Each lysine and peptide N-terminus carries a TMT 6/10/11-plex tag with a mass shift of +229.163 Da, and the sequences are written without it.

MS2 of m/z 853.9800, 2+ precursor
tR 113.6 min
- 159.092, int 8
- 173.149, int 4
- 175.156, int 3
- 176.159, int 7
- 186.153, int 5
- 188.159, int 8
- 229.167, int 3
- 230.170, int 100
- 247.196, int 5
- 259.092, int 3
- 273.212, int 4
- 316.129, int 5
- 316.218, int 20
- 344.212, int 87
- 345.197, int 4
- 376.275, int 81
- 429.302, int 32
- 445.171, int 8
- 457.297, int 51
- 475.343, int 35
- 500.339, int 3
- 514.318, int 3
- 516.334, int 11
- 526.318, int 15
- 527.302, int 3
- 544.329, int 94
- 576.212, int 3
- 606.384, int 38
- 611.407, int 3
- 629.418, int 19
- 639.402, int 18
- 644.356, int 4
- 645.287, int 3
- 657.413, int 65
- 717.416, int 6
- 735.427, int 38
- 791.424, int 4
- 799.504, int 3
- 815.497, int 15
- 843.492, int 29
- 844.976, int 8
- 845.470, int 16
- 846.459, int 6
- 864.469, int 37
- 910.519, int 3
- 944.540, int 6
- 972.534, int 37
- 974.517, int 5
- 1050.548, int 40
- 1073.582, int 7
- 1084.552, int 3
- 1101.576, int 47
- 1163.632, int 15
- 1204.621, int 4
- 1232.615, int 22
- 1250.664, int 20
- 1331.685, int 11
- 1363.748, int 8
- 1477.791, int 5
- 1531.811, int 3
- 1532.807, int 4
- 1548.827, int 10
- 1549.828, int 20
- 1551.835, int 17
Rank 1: NLSLWEEMVK (prob. 99%)
Mods: only the fixed ones | Formula: C72[13C]8H129N15[15N]2O21S | Monoisotopic mass: 1705.9479 Da | Precursor error: -1.4 ppm | Bond coverage: 9 of 9 | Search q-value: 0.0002 | Stretches of unproven order: none
Ion assignments: 376.275 y1+, 475.343 y2+, 606.384 y3+, 735.427 y4+, 864.469 y5+, 1050.548 y6+, 1163.632 y7+, 1250.664 y8+, 1363.748 y9+, 344.212 b1+, 457.297 b2+, 544.329 b3+, 657.413 b4+, 843.492 b5+, 972.534 b6+, 1101.576 b7+, 1232.615 b8+, 1331.685 b9+, 717.416 y4-H2O+, 846.459 y5-H2O+, 526.318 b3-H2O+, 527.302 b3-NH3+, 639.402 b4-H2O+, 1084.552 b7-NH3+, 316.218 a1+, 429.302 a2+, 516.334 a3+, 629.418 a4+, 815.497 a5+, 944.540 a6+, 1073.582 a7+, 1204.621 a8+, 844.976 precursor-H2O++, 845.470 precursor-NH3++, 259.092 int(EE), 316.129 int(WE), 445.171 int(WEE), 576.212 int(WEEM), 159.092 immonium W, 230.170 cleaved tag

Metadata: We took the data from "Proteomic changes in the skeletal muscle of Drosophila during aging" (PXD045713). Origin (species): Drosophila melanogaster. Digest: trypsin. MS2 spectra: HCD, acquired on Orbitrap Fusion.